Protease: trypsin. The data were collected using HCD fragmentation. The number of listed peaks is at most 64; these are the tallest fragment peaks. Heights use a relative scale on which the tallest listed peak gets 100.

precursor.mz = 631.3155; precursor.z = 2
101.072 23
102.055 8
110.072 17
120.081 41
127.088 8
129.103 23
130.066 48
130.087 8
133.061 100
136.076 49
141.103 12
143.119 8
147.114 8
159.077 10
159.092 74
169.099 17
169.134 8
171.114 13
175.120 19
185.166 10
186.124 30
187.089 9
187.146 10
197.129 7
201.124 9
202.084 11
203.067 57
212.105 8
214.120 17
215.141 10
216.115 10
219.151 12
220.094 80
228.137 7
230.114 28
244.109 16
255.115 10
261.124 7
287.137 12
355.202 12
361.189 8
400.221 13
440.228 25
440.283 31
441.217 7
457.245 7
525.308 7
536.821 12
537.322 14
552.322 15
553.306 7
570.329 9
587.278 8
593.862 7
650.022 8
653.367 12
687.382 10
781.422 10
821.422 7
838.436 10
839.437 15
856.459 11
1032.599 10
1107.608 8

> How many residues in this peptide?
Its length is 12 residues.

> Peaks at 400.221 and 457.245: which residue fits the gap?
The peaks are 57.024 apart, matching glycine (G) with residue mass 57.021.

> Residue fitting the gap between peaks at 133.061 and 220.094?
Observed 87.033, residue mass 87.032, matched to serine (S).

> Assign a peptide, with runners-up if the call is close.
QTGLGLTQGWSN, probability 99%

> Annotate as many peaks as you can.
133.061	y1
220.094	y2
230.114	b2
287.137	b3
400.221	b4
457.245	b5
570.329	b6
856.459	b9
202.084	y2-H2O
203.067	y2-NH3
212.105	b2-H2O
552.322	b6-H2O
553.306	b6-NH3
653.367	b7-H2O
781.422	b8-H2O
839.437	b9-NH3
101.072	a1
143.119	int GL-CO
159.077	int TG
171.114	int GL
187.146	int LT-CO
197.129	int LT-H2O
215.141	int LT
216.115	int GW-CO
228.137	int GLG
244.109	int GW
159.092	imm(W)

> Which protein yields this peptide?
Non-selective voltage-gated ion channel 1 (POR1, P04840), residues 66 to 77.